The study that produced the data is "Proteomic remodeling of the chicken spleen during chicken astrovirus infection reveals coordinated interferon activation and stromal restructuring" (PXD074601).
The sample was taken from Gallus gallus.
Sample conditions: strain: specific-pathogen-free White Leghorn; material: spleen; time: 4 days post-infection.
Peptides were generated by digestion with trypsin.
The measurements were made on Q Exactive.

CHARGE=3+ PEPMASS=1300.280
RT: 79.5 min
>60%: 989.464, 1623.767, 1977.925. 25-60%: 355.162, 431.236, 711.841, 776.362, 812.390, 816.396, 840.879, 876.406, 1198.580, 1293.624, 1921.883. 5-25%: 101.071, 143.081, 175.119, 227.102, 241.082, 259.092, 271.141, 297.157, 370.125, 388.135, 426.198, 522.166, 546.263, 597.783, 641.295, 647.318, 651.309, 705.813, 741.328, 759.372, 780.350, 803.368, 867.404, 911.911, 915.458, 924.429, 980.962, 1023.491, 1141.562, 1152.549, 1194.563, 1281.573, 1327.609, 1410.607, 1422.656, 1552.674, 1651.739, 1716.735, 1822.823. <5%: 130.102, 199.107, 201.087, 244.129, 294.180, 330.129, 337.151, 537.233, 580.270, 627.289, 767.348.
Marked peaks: imm(Q) 101.07; b2 143.08; y1 175.12; int(PE-CO) 199.11; int(EA) 201.09; int(PE) 227.10; int(EE-H2O) 241.08; int(KD) 244.13; int(EE) 259.09; b3 271.14; int(PPV) 294.18; int(AQP) 297.16; int(EEA) 330.13; int(PEQ-H2O) 337.15; int(PEQ) 355.16; int(EEE-H2O) 370.13; int(EEE) 388.14; int(PQAE) 426.20; y4 431.24; y5 546.26; int(PEQPQ) 580.27; b11^2+ 597.78; b12^2+ 647.32; int(PEQPQA) 651.31; b13^2+ 711.84; y8 759.37; b14-H2O^2+ 767.35; b14^2+ 776.36; y17^2+ 812.39; y9 816.40; b15^2+ 840.88; b16-H2O^2+ 867.40; b16^2+ 876.41; b17^2+ 911.91; y10 915.46; y20-NH3^2+ 980.96; y20^2+ 989.46; y12 1141.56; b11 1194.56; y13 1198.58; b12 1293.62; y14 1327.61; b13 1422.66; y17 1623.77; b17 1822.82; b18 1921.88; y20 1977.93
Best hit: AAQPPVKDEEEVEEEAAVPEQPQAEGPEVGGGVN[Deamidated]GAQR (prob. 99%)
Elemental formula: C163H256N46O65; Theoretical neutral mass: 3897.8141 Da; Explained intensity: 86%; Cleavages seen: 20 of 37; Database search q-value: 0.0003; Protein's organism: Gallus gallus; Measured neutral mass: 3897.818 Da